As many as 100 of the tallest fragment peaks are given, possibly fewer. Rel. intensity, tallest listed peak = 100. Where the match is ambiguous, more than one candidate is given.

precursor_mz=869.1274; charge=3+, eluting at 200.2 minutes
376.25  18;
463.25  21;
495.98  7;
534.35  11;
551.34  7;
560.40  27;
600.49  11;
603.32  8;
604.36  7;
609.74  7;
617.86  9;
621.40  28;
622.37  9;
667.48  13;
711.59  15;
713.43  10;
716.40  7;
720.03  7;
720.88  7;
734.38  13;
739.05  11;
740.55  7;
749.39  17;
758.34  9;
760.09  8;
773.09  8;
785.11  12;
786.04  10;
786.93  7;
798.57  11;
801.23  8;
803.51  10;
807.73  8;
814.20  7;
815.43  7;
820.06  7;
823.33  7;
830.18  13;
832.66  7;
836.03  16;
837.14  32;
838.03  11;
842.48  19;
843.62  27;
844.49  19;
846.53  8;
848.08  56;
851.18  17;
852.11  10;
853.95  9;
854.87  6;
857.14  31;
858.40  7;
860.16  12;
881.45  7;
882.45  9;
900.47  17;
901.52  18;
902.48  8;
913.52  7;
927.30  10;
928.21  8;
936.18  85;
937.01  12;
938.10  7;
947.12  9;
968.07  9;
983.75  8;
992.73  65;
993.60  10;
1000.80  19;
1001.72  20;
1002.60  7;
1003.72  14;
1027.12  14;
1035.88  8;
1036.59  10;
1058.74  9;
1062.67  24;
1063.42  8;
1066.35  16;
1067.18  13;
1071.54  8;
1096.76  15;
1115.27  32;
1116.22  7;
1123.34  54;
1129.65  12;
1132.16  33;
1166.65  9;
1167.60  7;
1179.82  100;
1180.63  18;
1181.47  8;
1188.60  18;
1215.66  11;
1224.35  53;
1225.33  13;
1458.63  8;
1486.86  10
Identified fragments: 495.98: y6^2, 560.40: y7^2, 617.86: y8^2, 739.05: y10^2, 803.51: y11^2, 882.45: y13^2, 947.12: y14^2, 1003.72: y15^2, 1096.76: y16^2, 1132.16: y17^2, 600.49: b3, 713.43: b4, 842.48: b5, 913.52: b6, 1129.65: b8, 1486.86: b11, 843.62: y5-18, 844.49: y5-18 13C
Interpretation: (tmt)-LAWLEASEIEDEEEK(tmt)ISR [very high, 99%]
Formula: C109[13C]8H187N25[15N]2O39
Precursor mass error: -3.3 ppm
Matched intensity: 17%
Bond coverage: 11 of 17
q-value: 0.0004
Order taken from the database: I9-E10, E13-R18

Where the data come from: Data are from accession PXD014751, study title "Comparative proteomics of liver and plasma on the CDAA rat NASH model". In terms of species, the sample is from Rattus norvegicus. The proteins were cleaved with trypsin. Fragmentation by CID; spectra measured on Orbitrap Fusion Lumos. Fragments were measured at unit resolution, so match them within 0.5 m/z.